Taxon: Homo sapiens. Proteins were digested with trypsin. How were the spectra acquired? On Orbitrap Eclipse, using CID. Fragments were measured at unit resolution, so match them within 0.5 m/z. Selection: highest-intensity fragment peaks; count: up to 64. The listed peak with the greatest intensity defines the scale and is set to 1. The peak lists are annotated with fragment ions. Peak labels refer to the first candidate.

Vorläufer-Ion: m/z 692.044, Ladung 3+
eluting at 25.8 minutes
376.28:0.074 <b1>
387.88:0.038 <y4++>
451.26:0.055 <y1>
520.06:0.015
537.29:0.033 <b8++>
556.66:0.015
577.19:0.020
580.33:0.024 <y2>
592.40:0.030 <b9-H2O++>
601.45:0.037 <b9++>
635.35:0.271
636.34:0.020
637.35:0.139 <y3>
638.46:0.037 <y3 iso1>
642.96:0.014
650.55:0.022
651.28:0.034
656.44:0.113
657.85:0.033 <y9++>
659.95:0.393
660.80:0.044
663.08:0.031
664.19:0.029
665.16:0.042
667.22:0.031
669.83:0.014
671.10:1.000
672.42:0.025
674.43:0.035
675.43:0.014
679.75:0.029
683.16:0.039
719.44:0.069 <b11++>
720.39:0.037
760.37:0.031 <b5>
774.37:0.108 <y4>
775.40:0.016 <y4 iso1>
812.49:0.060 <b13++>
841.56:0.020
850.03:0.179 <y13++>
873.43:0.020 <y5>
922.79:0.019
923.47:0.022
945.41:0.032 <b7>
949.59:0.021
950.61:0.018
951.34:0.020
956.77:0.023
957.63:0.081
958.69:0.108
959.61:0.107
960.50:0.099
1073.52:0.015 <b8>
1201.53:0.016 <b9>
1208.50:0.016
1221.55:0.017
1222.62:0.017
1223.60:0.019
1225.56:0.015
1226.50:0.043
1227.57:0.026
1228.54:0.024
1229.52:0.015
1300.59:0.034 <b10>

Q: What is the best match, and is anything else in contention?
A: [TMTpro]-APGTEGQQQVHGEK[TMTpro] - very high

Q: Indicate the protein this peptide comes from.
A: Protein lifeguard 2 (FAIM2, Q9BWQ8), residues 12 to 25.

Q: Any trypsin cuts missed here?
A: There are none.

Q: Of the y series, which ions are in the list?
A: y1, y2, y3, y4, y5, y9 and y13.